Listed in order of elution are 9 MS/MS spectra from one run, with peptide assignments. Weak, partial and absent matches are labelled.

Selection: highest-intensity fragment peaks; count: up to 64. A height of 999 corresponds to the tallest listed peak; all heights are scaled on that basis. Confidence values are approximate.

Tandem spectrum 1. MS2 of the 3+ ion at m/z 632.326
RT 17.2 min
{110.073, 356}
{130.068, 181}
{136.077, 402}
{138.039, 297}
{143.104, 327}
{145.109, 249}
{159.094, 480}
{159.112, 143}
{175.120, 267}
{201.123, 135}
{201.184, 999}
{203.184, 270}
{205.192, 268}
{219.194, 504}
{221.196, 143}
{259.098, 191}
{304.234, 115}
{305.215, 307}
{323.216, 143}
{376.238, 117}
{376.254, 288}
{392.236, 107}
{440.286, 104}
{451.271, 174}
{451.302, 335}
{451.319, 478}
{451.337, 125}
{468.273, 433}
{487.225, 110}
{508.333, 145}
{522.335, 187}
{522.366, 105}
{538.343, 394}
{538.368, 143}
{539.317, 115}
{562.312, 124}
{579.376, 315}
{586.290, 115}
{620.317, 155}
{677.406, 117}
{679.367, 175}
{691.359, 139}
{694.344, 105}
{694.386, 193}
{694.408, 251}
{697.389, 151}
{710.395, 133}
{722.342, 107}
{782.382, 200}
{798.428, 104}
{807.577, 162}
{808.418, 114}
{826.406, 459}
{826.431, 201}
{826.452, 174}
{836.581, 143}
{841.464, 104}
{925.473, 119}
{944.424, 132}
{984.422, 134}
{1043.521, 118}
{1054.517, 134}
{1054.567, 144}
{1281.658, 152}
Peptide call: [iTRAQ8plex]-AADC[Carbamidomethyl]FDLSDSGK[iTRAQ8plex] as its M+1 isotope (good)
Modified residues: an iTRAQ 8-plex tag on the N-terminus, carbamidomethylation on C4 and an iTRAQ 8-plex tag on K12 | Neutral mass: 1893.956 Da (M+1 peak)
Identified fragments:
451.319 y1
508.333 y2
710.395 y4
376.254 b1
562.312 b3
722.342 b4
984.422 b6
694.344 a4

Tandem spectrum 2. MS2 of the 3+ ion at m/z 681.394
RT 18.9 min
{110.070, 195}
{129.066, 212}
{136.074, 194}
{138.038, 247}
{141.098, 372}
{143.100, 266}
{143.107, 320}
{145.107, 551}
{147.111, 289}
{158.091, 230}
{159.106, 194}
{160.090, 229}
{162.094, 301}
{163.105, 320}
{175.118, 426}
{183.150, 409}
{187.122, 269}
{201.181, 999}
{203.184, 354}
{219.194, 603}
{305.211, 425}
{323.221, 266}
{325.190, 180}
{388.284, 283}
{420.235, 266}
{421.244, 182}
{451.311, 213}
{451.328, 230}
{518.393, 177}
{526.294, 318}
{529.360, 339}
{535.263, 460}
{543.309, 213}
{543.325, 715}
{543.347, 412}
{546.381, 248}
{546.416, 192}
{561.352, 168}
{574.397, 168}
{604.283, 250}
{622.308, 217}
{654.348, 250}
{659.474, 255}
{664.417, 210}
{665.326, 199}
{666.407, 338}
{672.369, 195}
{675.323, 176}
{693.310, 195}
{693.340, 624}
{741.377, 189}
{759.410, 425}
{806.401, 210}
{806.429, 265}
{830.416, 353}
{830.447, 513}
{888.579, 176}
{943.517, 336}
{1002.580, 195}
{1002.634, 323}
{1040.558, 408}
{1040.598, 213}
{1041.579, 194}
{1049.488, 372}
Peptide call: K[iTRAQ8plex]LIGATNPLASEPGTIR (tentative); or [iTRAQ8plex]-KLIGATNPLASEPGTIR (speculative)
Neutral mass: 2041.160 Da
Identified fragments (top candidate):
175.118 y1
543.325 y5
672.369 y6
759.410 y7
830.447 y8
943.517 y9
1040.558 y10
546.381 b2
659.474 b3
888.579 b6
1002.634 b7
158.091 y1-NH3
526.294 y5-NH3
654.348 y6-H2O
741.377 y7-H2O
529.360 b2-NH3
518.393 a2
305.211 tag ion

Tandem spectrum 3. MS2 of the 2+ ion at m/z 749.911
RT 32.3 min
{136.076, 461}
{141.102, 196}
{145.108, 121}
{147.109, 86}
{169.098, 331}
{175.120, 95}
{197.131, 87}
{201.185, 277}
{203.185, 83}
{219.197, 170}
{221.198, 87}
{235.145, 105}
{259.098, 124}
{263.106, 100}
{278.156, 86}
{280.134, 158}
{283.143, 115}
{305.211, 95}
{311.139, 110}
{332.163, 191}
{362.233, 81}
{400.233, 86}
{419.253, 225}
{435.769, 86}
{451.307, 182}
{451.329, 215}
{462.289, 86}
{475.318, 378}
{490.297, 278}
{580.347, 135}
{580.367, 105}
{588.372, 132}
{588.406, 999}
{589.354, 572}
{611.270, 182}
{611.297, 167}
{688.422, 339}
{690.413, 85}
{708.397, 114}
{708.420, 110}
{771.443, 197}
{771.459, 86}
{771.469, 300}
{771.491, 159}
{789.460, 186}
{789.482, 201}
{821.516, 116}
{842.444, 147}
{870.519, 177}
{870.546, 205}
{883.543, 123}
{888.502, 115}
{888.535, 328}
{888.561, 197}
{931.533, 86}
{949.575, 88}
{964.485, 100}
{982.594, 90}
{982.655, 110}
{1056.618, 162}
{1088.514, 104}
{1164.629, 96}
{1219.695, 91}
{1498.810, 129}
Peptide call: [iTRAQ8plex]-NAVVTVPAYFN (firm)
Modified residues: an iTRAQ 8-plex tag on the N-terminus | Neutral mass: 1497.807 Da
Identified fragments:
280.134 y2
611.270 y5
419.253 b1
490.297 b2
589.354 b3
688.422 b4
789.482 b5
888.535 b6
1056.618 b8
1219.695 b9
263.106 y2-NH3
771.469 b5-H2O
870.546 b6-H2O
462.289 a2
1498.810 prec
136.076 imm Y
305.211 tag ion

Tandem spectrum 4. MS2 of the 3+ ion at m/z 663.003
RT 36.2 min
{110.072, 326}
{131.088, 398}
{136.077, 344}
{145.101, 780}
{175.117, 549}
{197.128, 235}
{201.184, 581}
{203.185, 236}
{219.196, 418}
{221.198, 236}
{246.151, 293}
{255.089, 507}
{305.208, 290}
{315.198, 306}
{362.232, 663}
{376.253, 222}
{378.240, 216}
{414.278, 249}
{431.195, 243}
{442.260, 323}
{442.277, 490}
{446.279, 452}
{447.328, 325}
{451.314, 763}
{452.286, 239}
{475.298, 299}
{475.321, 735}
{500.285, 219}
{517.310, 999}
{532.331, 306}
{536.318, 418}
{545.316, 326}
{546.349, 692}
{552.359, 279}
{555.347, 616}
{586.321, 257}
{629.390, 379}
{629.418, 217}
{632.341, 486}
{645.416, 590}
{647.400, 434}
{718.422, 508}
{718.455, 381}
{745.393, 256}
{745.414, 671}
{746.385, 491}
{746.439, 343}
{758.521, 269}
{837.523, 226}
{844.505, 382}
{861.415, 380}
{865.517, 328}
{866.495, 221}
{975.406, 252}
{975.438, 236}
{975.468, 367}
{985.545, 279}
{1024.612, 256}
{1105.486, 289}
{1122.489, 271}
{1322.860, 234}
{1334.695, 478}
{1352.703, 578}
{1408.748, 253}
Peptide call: [iTRAQ8plex]-GLATAFFNDNN[Deamidated]ASLAR (good)
Modified residues: an iTRAQ 8-plex tag on the N-terminus and deamidation on N11 | Neutral mass: 1985.987 Da
Identified fragments:
175.117 y1
246.151 y2
446.279 y4
517.310 y5
632.341 y6
746.385 y7
861.415 y8
975.438 y9
362.232 b1
475.321 b2
546.349 b3
647.400 b4
865.517 b6
500.285 y5-NH3
1105.486 y10-NH3
629.390 b4-H2O
447.328 a2

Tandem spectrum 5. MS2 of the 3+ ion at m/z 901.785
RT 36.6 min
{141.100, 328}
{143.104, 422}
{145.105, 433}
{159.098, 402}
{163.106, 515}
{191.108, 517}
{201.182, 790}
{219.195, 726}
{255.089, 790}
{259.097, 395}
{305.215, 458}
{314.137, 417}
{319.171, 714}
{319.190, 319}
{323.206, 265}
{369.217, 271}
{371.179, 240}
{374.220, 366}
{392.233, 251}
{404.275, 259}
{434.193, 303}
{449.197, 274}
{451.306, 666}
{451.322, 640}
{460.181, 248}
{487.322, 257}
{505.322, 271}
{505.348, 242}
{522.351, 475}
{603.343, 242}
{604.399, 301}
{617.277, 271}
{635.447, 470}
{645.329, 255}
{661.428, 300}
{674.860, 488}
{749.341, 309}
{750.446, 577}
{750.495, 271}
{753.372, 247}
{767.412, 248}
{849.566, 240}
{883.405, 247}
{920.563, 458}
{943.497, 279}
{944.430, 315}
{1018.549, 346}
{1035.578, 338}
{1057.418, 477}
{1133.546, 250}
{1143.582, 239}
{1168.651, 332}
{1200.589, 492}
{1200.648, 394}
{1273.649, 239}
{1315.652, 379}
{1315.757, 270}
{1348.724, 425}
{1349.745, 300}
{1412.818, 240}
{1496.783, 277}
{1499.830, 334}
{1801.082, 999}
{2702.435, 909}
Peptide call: TGYTGEDGFEISVPSENAVDLAK[iTRAQ8plex] (good)
Modified residues: an iTRAQ 8-plex tag on K23 | Neutral mass: 2702.333 Da
Identified fragments:
451.322 y1
522.351 y2
635.447 y3
920.563 y6
767.412 y12(2+)
1057.418 b10
505.322 y2-NH3
305.215 tag ion

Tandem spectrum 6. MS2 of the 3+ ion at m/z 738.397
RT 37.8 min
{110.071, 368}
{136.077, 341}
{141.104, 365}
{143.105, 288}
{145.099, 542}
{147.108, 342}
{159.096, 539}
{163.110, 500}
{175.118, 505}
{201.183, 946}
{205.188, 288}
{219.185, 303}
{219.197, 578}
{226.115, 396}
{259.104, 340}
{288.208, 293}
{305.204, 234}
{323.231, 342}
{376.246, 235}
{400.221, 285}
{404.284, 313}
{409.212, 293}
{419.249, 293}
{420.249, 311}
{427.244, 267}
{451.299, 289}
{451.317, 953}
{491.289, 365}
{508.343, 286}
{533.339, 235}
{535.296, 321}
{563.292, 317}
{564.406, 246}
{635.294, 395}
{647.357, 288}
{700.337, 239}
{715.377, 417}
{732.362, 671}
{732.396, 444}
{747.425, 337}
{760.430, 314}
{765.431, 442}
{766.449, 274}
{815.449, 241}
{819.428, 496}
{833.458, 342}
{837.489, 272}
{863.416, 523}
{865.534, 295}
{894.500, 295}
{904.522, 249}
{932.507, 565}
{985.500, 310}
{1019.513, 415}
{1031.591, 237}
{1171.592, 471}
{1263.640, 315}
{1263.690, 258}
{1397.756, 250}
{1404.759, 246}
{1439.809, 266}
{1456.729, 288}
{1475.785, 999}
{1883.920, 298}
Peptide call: [iTRAQ8plex]-AGVN[Deamidated]VSVVYGVMPPEAYR (firm)
Modified residues: an iTRAQ 8-plex tag on the N-terminus and deamidation on N4 | Source protein: coproporphyrinogen oxidase (Ahy_B07g088937, A0A444YFW7) | Protein's organism: Arachis hypogaea | Neutral mass: 2212.169 Da
Identified fragments:
175.118 y1
409.212 y3
732.362 y6
863.416 y7
1019.513 y9
376.246 b1
647.357 b4
833.458 b6
1031.591 b8
815.449 b6-H2O
732.396 prec-H2O(3+)
136.077 imm Y

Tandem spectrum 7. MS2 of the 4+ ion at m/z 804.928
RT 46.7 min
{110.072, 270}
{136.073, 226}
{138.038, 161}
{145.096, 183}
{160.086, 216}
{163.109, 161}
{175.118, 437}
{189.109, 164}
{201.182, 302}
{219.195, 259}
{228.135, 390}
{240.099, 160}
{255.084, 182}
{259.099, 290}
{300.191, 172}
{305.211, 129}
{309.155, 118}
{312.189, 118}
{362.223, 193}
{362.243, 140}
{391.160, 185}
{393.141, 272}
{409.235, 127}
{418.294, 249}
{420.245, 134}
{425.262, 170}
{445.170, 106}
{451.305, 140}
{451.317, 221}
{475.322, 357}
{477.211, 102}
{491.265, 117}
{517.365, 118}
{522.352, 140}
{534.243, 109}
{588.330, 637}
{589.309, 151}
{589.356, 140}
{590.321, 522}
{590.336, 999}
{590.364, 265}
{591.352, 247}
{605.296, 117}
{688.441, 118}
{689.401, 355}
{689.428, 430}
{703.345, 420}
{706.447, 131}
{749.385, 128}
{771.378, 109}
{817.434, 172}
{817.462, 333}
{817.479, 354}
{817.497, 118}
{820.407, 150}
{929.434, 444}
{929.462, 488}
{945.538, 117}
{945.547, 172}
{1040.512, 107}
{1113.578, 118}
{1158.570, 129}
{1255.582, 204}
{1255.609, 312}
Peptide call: [iTRAQ8plex]-GIDVQQVSLVINYDLPTQPEN[Deamidated]YLHR (good)
Modified residues: an iTRAQ 8-plex tag on the N-terminus and deamidation on N21 | Neutral mass: 3215.683 Da
Identified fragments:
175.118 y1
425.262 y3
588.330 y4
703.345 y5
929.434 y7
1158.570 y9
1255.609 y10
475.322 b2
590.336 b3
689.401 b4
817.479 b5
945.538 b6
300.191 internal VSL
393.141 internal NYD
110.072 imm H
136.073 imm Y
305.211 tag ion

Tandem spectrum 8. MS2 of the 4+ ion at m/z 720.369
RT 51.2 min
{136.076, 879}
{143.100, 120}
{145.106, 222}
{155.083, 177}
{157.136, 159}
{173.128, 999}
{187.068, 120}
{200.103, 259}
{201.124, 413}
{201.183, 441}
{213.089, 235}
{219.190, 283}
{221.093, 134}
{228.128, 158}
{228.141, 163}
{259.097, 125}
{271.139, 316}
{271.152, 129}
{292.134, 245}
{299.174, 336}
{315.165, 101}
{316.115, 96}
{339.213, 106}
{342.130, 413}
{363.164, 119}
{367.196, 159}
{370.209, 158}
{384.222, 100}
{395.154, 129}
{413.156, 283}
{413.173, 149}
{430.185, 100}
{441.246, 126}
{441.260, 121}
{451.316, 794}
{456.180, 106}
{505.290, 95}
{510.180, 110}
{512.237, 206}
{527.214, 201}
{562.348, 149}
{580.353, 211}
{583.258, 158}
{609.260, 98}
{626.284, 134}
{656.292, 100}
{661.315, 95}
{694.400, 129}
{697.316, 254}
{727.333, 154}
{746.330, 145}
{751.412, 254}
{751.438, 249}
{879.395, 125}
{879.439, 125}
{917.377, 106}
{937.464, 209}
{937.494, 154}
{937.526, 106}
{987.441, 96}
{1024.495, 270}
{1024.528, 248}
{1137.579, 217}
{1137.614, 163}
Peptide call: SINPDEAVAYGAAVQAAILSGEGNEK[iTRAQ8plex] (good)
Modified residues: an iTRAQ 8-plex tag on K26 | Neutral mass: 2877.447 Da
Identified fragments:
451.316 y1
580.353 y2
694.400 y3
751.438 y4
937.494 y6
1024.528 y7
1137.614 y8
201.124 b2
315.165 b3
656.292 b6
727.333 b7
562.348 y2-H2O
173.128 a2
200.103 internal GAA
271.139 internal QAA
299.174 internal AVQ
316.115 internal DEA
342.130 internal PDE
370.209 internal AAVQ
512.237 internal PDEAV
136.076 imm Y

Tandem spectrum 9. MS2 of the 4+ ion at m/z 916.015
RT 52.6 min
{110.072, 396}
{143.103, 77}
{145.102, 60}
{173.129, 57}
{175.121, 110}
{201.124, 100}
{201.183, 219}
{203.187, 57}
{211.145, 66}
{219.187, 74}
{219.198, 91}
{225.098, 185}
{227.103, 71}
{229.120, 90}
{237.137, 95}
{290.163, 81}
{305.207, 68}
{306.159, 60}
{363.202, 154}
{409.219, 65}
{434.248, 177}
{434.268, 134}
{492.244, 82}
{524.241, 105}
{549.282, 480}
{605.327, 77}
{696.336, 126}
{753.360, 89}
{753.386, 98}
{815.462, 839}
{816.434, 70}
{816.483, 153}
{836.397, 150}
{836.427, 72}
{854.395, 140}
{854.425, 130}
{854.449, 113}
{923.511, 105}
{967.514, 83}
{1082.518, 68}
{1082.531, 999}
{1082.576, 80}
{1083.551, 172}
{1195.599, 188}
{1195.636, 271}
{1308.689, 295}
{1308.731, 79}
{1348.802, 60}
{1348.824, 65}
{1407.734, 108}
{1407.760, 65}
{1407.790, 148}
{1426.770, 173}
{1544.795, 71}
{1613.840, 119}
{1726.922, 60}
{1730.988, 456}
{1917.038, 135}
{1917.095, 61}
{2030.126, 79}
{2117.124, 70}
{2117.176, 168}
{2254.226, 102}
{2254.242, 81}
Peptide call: [iTRAQ8plex]-EDFGTIDILVHSLAN[Deamidated]GPEVTK[iTRAQ8plex]PLLETSR (good)
Modified residues: an iTRAQ 8-plex tag on the N-terminus, deamidation on N15 and an iTRAQ 8-plex tag on K21 | Neutral mass: 3660.031 Da
Identified fragments:
175.121 y1
363.202 y3
492.244 y4
605.327 y5
815.462 y7
1348.802 y9
1730.988 y13
923.511 y14(2+)
1917.038 y15
2030.126 y16
2117.176 y17
2254.242 y18
434.248 b1
549.282 b2
753.360 b4
854.425 b5
967.514 b6
1082.531 b7
1195.599 b8
1308.689 b9
1407.760 b10
816.434 b12(2+)
836.397 b5-H2O
1613.840 b12-H2O
1726.922 b13-H2O
173.129 internal SL-CO
201.124 internal SL
211.145 internal PL
225.098 internal HS
227.103 internal PE
229.120 internal ID
237.137 internal VH
409.219 internal HSLA
110.072 imm H

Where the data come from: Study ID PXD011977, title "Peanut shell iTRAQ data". Sample origin: Arachis hypogaea. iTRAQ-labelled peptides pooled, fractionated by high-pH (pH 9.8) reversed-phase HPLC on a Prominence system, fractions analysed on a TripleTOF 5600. Recorded for this sample: run type: fraction series; material: shell; extract: high-pH reversed-phase peptide fraction; itraq channels: mixed treatment conditions. The protease used was trypsin. The peptides were measured on TripleTOF 5600.